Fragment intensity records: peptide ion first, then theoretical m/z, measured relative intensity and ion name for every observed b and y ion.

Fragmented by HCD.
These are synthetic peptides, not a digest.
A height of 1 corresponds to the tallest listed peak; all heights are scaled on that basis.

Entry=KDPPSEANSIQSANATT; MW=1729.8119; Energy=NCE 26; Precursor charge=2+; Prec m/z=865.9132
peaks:
120.07:0.02 y1
221.11:0.21 y2
244.13:0.27 b2
292.15:0.03 y3
341.18:0.04 b3
406.19:0.07 y4
438.23:0.02 b4
463.71:0.01 b9(2+)
477.23:0.03 y5
520.26:0.02 b10(2+)
525.27:0.05 b5
564.26:0.07 y6
584.29:0.07 b11(2+)
627.80:0.09 b12(2+)
654.31:0.25 b6
663.32:0.09 b13(2+)
692.32:0.15 y7
720.34:0.26 b14(2+)
725.35:0.13 b7
755.86:1.00 b15(2+)
805.41:0.02 y8
806.38:0.28 b16(2+)
839.39:0.18 b8
892.44:0.01 y9
926.42:0.10 b9
1006.48:0.01 y10
1039.51:0.34 b10
1167.56:0.28 b11
1254.60:0.08 b12
1325.63:0.13 b13
1439.68:0.03 b14
1487.70:0.02 y15
1510.71:0.03 b15
//

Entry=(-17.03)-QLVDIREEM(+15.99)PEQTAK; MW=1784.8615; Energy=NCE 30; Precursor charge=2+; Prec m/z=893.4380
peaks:
147.11:0.26 y1
218.15:0.29 y2
319.20:0.32 y3
324.19:0.04 b3
439.22:0.14 b4
447.26:0.17 y4
552.30:0.05 b5
557.27:0.04 b9(2+)
576.30:0.02 y5
617.79:0.03 y10(2+)
673.35:0.28 y6
674.33:1.00 y11(2+)
708.40:0.07 b6
731.85:0.05 y12(2+)
784.87:0.06 b13(2+)
820.39:0.08 y7
837.45:0.06 b7
949.43:0.03 y8
966.49:0.28 b8
1078.47:0.03 y9
1113.52:0.52 b9
1339.62:0.18 b11
1467.68:0.08 b12
1568.73:0.05 b13
1639.76:0.06 b14
//

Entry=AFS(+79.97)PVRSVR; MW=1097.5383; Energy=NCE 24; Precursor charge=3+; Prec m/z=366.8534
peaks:
175.12:0.08 y1
219.11:0.12 b2
259.16:0.04 y4(2+)
308.70:0.07 y5(2+)
357.22:1.00 y6(2+)
361.22:0.04 y3
386.11:0.03 b3
440.72:0.42 y7(2+)
514.26:0.15 y8(2+)
517.32:0.01 y4
//

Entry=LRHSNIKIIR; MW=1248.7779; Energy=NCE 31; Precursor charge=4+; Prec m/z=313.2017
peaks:
175.12:0.70 y1
201.15:0.03 y3(2+)
204.13:0.10 b3(2+)
247.65:0.09 b4(2+)
265.19:0.02 y4(2+)
270.19:0.17 b2
288.20:1.00 y2
304.67:0.45 b5(2+)
327.54:0.02 y8(3+)
361.21:0.05 b6(2+)
379.57:0.02 y9(3+)
401.29:0.80 y3
407.25:0.13 b3
422.27:0.02 y7(2+)
425.26:0.04 b7(2+)
490.80:0.01 y8(2+)
494.28:0.08 b4
529.38:0.20 y4
608.33:0.55 b5
642.47:0.05 y5
721.41:0.05 b6
//